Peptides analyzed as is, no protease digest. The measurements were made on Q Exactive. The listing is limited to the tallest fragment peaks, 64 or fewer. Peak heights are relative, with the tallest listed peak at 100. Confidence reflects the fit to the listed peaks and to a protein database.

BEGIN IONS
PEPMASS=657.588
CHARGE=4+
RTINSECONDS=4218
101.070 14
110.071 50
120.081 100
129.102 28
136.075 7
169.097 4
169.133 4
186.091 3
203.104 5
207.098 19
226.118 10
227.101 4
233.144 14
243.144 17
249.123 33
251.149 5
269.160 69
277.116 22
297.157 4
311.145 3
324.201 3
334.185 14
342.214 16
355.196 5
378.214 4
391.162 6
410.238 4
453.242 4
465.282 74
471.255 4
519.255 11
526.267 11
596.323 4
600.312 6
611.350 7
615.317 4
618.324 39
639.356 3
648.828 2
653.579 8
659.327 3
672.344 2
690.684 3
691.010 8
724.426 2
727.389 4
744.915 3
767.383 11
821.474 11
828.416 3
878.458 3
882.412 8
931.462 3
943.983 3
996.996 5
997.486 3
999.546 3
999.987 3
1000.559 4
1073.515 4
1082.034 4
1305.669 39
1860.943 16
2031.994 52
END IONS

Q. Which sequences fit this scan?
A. FENKVPEKQKLFQEDNGMPVHL (99%)

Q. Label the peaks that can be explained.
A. 269.160 (y2), 465.282 (y4), 233.144 (y4 2+), 596.323 (y5), 767.383 (y7), 882.412 (y8), 828.416 (y14 2+), 277.116 (b2), 391.162 (b3), 519.255 (b4), 618.324 (b5), 744.915 (b12 2+), 1860.943 (b15), 2031.994 (b17), 1082.034 (b18 2+), 251.149 (y2-H2O), 996.996 (y17-NH3 2+), 600.312 (b5-H2O), 1073.515 (b18-NH3 2+), 249.123 (a2), 227.101 (PE internal), 243.144 (NK internal), 334.185 (PVH internal), 342.214 (NKV internal), 355.196 (PEK internal), 471.255 (ENKV internal), 611.350 (PEKQK internal), 101.070 (Imm-Q), 110.071 (Imm-H), 120.081 (Imm-F)

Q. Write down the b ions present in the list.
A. b2, b3, b4, b5, b12, b15, b17 and b18.

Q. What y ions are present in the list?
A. y2, y4, y5, y7, y8 and y14.